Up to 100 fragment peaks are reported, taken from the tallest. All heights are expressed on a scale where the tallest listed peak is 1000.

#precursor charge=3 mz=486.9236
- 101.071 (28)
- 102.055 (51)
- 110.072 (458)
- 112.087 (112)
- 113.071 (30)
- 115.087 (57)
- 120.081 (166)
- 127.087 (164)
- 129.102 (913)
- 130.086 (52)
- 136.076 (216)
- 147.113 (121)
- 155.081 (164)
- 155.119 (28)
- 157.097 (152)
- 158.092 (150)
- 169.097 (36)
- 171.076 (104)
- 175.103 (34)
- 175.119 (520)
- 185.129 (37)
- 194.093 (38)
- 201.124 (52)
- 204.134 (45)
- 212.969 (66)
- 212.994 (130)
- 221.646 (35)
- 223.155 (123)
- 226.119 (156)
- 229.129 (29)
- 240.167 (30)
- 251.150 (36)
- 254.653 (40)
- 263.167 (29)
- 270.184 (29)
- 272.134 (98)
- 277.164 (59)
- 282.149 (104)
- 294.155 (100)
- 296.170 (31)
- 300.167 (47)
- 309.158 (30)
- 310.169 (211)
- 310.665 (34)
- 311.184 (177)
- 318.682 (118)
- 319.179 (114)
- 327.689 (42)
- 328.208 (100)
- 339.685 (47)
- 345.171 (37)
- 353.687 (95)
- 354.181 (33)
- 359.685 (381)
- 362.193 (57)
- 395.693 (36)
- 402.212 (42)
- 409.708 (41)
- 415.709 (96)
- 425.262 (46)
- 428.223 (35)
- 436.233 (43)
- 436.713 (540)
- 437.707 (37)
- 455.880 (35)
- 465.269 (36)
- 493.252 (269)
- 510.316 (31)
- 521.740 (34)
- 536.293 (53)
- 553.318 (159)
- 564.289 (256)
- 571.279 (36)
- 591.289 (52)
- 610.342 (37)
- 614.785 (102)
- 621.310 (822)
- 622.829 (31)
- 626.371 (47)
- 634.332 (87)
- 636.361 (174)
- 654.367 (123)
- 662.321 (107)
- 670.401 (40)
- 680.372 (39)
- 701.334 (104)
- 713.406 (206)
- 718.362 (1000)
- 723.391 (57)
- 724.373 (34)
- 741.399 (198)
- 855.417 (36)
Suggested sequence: K[+43.0058]RPQTSPGAGFNR
Estimated probability: 0.70
Could also be: [+43.0058]-KRPQTSPGAGFNR (0.20)
Protein match: Uncharacterized protein (DPMN_034226, A0A9D4M8K8)
Peak labels, taking the likeliest candidate:
101.071 immonium Q
112.087 immonium R-NH3
120.081 immonium F
127.087 internal PG-CO
155.081 internal PG
158.092 y1-NH3
175.119 y1
226.119 internal PQ
272.134 y2-NH3
277.164 b4 2+
311.184 b2-NH3
318.682 b5-H2O 2+
327.689 b5 2+
328.208 b2
359.685 y7 2+
425.262 b3
436.233 y3
493.252 y4
536.293 b4-NH3
553.318 b4
564.289 y5
621.310 y6
626.371 a5
636.361 b5-H2O
654.367 b5
701.334 y7-NH3
713.406 a6
718.362 y7
723.391 b6-H2O
724.373 b6-NH3
741.399 b6

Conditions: Derived from Dreissena polymorpha. Digestion protease: trypsin. Instrument used: Q Exactive HF.